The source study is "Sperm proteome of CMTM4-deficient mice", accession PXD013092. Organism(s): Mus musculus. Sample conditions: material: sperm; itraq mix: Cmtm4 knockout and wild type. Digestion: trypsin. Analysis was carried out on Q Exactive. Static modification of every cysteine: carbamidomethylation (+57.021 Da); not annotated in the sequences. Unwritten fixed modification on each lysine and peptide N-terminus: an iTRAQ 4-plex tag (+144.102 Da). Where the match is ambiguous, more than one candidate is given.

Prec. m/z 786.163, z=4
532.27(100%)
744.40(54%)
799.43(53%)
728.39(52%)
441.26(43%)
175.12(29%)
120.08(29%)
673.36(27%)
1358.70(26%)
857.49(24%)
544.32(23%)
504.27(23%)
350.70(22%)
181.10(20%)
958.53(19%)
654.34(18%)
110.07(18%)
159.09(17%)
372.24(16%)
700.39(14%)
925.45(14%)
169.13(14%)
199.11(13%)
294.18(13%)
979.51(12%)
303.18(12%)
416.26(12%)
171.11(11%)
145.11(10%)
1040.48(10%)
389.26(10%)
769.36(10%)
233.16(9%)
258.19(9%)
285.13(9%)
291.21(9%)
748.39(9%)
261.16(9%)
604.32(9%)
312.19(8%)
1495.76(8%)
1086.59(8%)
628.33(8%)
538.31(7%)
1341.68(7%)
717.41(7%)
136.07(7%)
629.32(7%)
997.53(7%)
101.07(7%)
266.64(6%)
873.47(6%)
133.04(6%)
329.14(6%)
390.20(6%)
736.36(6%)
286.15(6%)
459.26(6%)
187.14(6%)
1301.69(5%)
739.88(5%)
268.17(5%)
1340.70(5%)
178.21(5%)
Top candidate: LNCPVAPTLFLEFHGSQQTLAEQLQR
Conf.: confident, 99%
Other possibilities: none in contention
Mods: only the fixed ones | Calculated mass: 3140.6199 Da | Backbone bonds with an ion: 19 of 25 | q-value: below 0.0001 | Taxon: Mus musculus | Measured neutral mass: 3140.623 Da | Order taken from the database: P7-T8, L9-F13, S16-Q17
Identified fragments: 175.12 y1; 303.18 y2; 416.26 y3; 544.32 y4; 673.36 y5; 744.40 y6; 857.49 y7; 958.53 y8; 1086.59 y9; 1301.69 y11; 1358.70 y12; 1495.76 y13; 748.39 y13 2+; 258.19 b1; 372.24 b2; 532.27 b3; 629.32 b4; 728.39 b5; 799.43 b6; 997.53 b8; 286.15 y2-NH3; 1340.70 y12-H2O; 1341.68 y12-NH3; 739.88 y13-NH3 2+; 979.51 b8-H2O; 504.27 a3; 700.39 a5; 171.11 VA internal; 181.10 PT-H2O internal; 199.11 PT internal; 233.16 LF-CO internal; 261.16 LF internal; 268.17 PVA internal; 285.13 FH internal; 294.18 PTL-H2O internal; 312.19 PTL internal; 329.14 AEQ internal; 390.20 FLE internal; 459.26 PTLF internal; 101.07 Imm-Q; 110.07 Imm-H; 120.08 Imm-F; 133.04 Imm-C(cam); 145.11 cleaved tag